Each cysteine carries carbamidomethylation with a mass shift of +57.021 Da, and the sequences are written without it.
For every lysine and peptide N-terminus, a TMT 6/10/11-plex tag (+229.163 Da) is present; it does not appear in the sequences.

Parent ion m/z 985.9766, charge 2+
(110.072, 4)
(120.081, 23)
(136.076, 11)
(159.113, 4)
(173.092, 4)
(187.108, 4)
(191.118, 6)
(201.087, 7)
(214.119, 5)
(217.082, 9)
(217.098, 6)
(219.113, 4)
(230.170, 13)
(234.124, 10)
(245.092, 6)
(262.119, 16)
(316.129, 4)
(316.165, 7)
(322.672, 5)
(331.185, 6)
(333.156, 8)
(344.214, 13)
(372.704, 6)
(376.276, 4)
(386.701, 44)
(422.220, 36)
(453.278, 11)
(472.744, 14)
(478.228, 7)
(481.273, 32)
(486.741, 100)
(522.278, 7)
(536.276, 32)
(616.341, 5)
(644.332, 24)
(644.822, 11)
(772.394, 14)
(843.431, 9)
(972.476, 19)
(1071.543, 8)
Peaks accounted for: 344.21 b(1), 481.27 b(2), 644.33 b(3), 772.39 b(4), 843.43 b(5), 972.48 b(6), 1071.54 b(7), 536.28 b(7)++, 217.08 y(2)-H2O, 453.28 a(2), 616.34 a(3), 159.11 int(SV-CO), 173.09 int(AE-CO), 187.11 int(SV), 191.12 int(FA-CO), 201.09 int(AE), 214.12 int(VN), 219.11 int(FA), 234.12 int(NF-CO), 262.12 int(NF), 333.16 int(NFA), 110.07 imm(H), 120.08 imm(F), 136.08 imm(Y), 230.17 whole tag
Candidates:
1. NHYQAEVFSVNFAES | confident
Chemical formula: C86[13C]4H128N21[15N]O28 | Monoisotopic mass: 1969.9373 Da | Precursor error: +0.7 ppm | Explained intensity: 53% | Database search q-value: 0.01 | Cleavage: one end was not made by the enzyme | Order not fixed by the main ion series: F8-S15

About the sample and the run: Sample organism: Mus musculus. Sample conditions: strain: C57BL/6 background; material: tibialis anterior muscle; health: mixed: healthy and Duchenne muscular dystrophy models; time: 80 weeks of age; multiplexed genotypes: wild type, mdx, mdx52 (3 mice each); fraction: IEF fraction 54. Protease for the digest: trypsin. Instrument used: Q Exactive. Fragmentation used: HCD.